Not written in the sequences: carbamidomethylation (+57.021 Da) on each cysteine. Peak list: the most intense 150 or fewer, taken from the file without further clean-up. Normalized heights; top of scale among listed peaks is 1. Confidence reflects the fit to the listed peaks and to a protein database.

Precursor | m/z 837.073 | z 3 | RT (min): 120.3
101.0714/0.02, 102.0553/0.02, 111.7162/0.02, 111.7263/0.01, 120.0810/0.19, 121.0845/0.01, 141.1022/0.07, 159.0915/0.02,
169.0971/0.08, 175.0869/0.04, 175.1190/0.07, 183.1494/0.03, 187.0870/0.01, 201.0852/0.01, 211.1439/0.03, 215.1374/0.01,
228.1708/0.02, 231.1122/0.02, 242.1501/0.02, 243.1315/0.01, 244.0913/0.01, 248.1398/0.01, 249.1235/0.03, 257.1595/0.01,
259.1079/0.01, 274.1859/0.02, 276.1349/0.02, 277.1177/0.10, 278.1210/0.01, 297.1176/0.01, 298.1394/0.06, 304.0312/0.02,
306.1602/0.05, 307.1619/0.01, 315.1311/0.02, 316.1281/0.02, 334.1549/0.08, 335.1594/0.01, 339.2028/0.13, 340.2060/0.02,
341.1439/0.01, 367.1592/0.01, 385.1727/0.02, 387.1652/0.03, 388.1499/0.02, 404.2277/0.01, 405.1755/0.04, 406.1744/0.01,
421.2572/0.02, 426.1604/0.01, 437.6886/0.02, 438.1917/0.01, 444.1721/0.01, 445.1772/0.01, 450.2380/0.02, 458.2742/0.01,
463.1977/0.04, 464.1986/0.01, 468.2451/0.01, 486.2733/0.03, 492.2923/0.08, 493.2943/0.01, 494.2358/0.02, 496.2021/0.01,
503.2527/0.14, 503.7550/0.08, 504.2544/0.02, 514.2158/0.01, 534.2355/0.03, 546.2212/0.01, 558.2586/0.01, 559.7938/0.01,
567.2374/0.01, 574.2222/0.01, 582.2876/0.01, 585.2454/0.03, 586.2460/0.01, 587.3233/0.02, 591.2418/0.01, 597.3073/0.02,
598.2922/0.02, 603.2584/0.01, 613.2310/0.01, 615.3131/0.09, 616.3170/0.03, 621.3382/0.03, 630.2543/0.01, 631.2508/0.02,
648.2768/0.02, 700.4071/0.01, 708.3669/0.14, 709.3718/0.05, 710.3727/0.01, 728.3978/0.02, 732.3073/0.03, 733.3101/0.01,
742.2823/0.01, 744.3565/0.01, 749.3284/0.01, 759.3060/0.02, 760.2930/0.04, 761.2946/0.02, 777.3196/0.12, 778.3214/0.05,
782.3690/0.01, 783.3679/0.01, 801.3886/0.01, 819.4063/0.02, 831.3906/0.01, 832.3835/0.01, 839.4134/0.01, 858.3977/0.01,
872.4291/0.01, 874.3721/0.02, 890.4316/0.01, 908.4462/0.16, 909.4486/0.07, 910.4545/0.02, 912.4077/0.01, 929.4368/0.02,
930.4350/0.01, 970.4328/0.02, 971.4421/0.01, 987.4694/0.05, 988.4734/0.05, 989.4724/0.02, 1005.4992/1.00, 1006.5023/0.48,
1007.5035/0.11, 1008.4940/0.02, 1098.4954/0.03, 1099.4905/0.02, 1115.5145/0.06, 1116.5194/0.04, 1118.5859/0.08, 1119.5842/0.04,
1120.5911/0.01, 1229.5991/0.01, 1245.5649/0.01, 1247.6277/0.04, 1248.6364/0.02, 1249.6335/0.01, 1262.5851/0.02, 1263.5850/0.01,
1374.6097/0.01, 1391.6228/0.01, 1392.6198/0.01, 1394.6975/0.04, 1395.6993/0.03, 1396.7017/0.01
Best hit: FWEANEPLQFEIPAESEAFVR (confident)
Mods: none
Elemental formula: C117H165N27O35
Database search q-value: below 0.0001
Species: Helicobacter cinaedi
Measured neutral mass: 2508.197 Da
Order taken from the database: F1-W2, L8-Q9, A14-E15
Interpreted peaks: 101.0714: immonium Q; 102.0553: immonium E; 120.0810: immonium F; 121.0845: immonium F M+1; 141.1022: int PA-CO; 159.0915: immonium W; 169.0971: int PA; 175.1190: y1; 183.1494: int PL-CO; 201.0852: int EA; 211.1439: int PL; 215.1374: int EI-CO; 242.1501: int LQ; 243.1315: int EI; 244.0913: int NE; 248.1398: int QF-CO; 249.1235: int FE-CO; 257.1595: y2-NH3; 259.1079: int FE-H2O; 274.1859: y2; 276.1349: int QF; 277.1177: int FE; 278.1210: int FE M+1; 297.1176: int EAN-H2O; 298.1394: int PAE; 306.1602: a2; 307.1619: a2 M+1; 315.1311: int EAN; 316.1281: int WE; 334.1549: b2; 335.1594: b2 M+1; 339.2028: int PLQ; 340.2060: int PLQ M+1; 341.1439: int NEP; 385.1727: int PAES; 387.1652: int WEA; 404.2277: y3-NH3; 405.1755: int QFE; 421.2572: y3; 444.1721: int EANE; 445.1772: int EANE M+1; 463.1977: b3; 464.1986: b3 M+1; 468.2451: int EPLQ; 486.2733: int PLQF; 492.2923: y4; 493.2943: y4 M+1; 503.2527: y9 2+; 503.7550: y9 2+ M+1; 504.2544: y9 2+ M+2; 514.2158: int PAESE; 534.2355: b4; 559.7938: y10 2+; 615.3131: y11-H2O 2+; 621.3382: y5; 631.2508: b5-NH3; 648.2768: b5; 708.3669: y6; 709.3718: y6 M+1; 710.3727: y6 M+2; 728.3978: int PLQFEI; 749.3284: a6; 759.3060: b6-H2O; 760.2930: b6-NH3; 761.2946: b6-NH3 M+1; 777.3196: b6; 778.3214: b6 M+1; 819.4063: y7-H2O; 831.3906: precursor-NH3 3+; 874.3721: b7; 890.4316: y8-H2O; 908.4462: y8; 909.4486: y8 M+1; 910.4545: y8 M+2; 970.4328: b8-NH3; 971.4421: b8-NH3 M+1; 1005.4992: y9; 1006.5023: y9 M+1; 1007.5035: y9 M+2; 1098.4954: b9-NH3; 1099.4905: b9-NH3 M+1; 1115.5145: b9; 1116.5194: b9 M+1; 1118.5859: y10; 1119.5842: y10 M+1; 1120.5911: y10 M+2; 1245.5649: b10-NH3; 1247.6277: y11; 1248.6364: y11 M+1; 1249.6335: y11 M+2; 1262.5851: b10; 1263.5850: b10 M+1; 1374.6097: b11-NH3; 1391.6228: b11; 1392.6198: b11 M+1; 1394.6975: y12; 1395.6993: y12 M+1; 1396.7017: y12 M+2

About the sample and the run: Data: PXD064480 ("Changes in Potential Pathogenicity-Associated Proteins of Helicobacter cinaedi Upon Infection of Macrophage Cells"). Taxon: Helicobacter cinaedi CCUG 18818 = ATCC BAA-847. Proteolysis: trypsin. Instrument for these spectra: Q Exactive HF.